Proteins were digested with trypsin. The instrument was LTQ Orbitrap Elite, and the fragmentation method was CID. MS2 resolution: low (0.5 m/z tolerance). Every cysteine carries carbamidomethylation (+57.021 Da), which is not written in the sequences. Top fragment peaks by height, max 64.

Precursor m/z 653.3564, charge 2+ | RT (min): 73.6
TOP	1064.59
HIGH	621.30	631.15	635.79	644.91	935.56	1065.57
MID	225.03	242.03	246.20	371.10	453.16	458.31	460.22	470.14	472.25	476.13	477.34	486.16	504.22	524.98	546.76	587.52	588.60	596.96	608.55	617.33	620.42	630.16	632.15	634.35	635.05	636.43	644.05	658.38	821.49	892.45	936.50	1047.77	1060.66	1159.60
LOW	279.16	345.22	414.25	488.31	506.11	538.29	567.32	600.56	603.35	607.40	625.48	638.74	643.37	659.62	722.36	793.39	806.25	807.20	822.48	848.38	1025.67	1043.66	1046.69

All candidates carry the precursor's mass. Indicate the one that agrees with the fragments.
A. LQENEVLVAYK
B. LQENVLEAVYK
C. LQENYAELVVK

C; LQENYAELVVK. Ion types: b and y; matched: 7 for A, 8 for B and 14 for C.

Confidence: near certain, 99%
Peak labels: 225.03 is b2-NH3, 242.03 is b2, 246.20 is y2, 345.22 is y3, 371.10 is b3, 458.31 is y4, 587.52 is y5, 596.96 is y10++, 658.38 is y6, 821.49 is y7, 822.48 is y7 isotope, 848.38 is b7, 935.56 is y8, 936.50 is y8 isotope, 1060.66 is b9, 1064.59 is y9, 1065.57 is y9 isotope, 1159.60 is b10